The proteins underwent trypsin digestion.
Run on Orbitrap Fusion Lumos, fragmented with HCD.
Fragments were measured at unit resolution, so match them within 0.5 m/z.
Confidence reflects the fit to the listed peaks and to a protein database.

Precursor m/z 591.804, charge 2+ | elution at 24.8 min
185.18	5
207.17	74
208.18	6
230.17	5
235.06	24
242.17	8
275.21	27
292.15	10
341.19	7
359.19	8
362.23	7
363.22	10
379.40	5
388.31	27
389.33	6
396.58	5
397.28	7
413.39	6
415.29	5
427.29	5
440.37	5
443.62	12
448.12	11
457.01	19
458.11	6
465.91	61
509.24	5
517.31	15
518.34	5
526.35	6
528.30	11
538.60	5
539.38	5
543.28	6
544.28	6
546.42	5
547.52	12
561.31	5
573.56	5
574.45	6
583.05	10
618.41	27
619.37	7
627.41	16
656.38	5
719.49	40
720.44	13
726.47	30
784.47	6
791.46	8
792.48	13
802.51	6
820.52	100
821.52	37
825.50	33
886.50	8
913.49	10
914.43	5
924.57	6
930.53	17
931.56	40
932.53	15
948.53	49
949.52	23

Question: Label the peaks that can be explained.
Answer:
- y3 +GAK, 275.21
- y4 +I, 388.31
- y5 +E, 517.31
- y6 +T, 618.41
- y7 +T, 719.49
- y8 +T, 820.52
- y9 +Q, 948.53
- b2 +AY, 235.06
- b3 +Q, 363.22
- y8-H2O, 802.51
- y9-H2O, 930.53
- y9-NH3, 931.56
- y9-H2O(2+), 465.91
- a2, 207.17
- parent-H2O(2+), 583.05
- y4 M+1, 389.33
- y5 M+1, 518.34
- y6 M+1, 619.37
- y7 M+1, 720.44
- y8 M+1, 821.52
- y9-NH3 M+1, 932.53
- y9 M+1, 949.52

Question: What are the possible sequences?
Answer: AYQTTTEIGAK [99%]

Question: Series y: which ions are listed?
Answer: y3, y4, y5, y6, y7, y8 and y9.

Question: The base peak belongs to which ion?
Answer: At m/z 820.52 the ion is y8, which denotes the last 8 residues (TTTEIGAK), charge 1+.

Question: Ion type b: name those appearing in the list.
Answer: b2 and b3.